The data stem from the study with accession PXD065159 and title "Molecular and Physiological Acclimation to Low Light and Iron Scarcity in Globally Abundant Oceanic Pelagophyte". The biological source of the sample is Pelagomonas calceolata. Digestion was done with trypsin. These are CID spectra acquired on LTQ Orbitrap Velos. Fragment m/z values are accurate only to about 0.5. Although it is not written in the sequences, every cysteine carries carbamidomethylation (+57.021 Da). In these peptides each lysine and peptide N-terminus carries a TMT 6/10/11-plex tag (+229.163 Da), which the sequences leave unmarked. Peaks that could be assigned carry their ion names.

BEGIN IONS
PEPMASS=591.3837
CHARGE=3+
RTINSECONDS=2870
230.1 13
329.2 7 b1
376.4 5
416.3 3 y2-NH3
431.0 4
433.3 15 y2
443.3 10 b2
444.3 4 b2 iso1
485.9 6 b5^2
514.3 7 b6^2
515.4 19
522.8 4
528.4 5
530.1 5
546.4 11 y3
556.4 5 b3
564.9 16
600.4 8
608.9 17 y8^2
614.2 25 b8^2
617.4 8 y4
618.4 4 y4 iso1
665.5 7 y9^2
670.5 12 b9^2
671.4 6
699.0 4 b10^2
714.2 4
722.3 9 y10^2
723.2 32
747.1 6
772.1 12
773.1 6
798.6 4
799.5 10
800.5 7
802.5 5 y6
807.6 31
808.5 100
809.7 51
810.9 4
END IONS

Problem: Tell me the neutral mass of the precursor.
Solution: Neutral mass: 1771.129 Da; formula: (m/z − 1.00728) × 3.

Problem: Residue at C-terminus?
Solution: Residue: lysine (K).

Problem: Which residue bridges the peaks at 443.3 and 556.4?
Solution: Gap: 113.1 | Match: leucine or isoleucine (L/I) | Residue mass: 113.1

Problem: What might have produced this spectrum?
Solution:
  VNIGKGQAIGK, probability 0.99

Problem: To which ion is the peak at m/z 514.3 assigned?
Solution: What appears at m/z 514.3 is b6^2, namely the first 6 residues (VNIGKG), charge 2+.

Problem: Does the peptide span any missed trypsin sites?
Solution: The number of missed sites is 1: after K5.

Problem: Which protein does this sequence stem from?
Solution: Uncharacterized protein (PCAL00307_LOCUS5367, A0A6U1KLQ8), residues 185 to 195.